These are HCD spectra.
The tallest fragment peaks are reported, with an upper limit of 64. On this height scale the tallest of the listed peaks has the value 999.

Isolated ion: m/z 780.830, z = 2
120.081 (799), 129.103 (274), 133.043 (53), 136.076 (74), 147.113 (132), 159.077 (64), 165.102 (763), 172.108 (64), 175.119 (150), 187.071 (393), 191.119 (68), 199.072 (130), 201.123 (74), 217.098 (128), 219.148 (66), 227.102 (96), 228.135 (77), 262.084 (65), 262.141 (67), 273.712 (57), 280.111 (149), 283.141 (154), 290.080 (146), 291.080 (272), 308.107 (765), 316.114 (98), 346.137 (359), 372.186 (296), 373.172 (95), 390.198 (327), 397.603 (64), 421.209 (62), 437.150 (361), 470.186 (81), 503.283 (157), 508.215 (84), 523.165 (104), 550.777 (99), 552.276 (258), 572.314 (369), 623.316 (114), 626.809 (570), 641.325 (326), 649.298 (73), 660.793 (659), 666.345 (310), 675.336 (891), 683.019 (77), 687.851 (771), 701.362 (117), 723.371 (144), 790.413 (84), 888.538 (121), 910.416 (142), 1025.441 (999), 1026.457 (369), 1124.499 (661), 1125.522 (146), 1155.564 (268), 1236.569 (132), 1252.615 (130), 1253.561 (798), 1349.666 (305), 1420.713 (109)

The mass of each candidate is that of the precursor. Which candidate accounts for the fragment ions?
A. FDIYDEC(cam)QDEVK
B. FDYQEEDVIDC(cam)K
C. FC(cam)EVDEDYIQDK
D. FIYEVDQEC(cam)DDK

Best fit: C
A count of matched b and y ions gives 1 for A, 1 for B, 11 for C and 2 for D.

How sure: 0.99
Fragment ions: imm(F) at 120.081, y(1)-H2O at 129.103, imm(C(cam)) at 133.043, imm(Y) at 136.076, y(1) at 147.113, y(2) at 262.141, a(2) at 280.111, b(2) at 308.107, y(3)-H2O at 372.186, y(3)-NH3 at 373.172, y(3) at 390.198, b(3) at 437.150, y(4) at 503.283, int. DEDY at 523.165, y(5) at 666.345, y(7) at 910.416, y(8) at 1025.441, y(9) at 1124.499, y(10) at 1253.561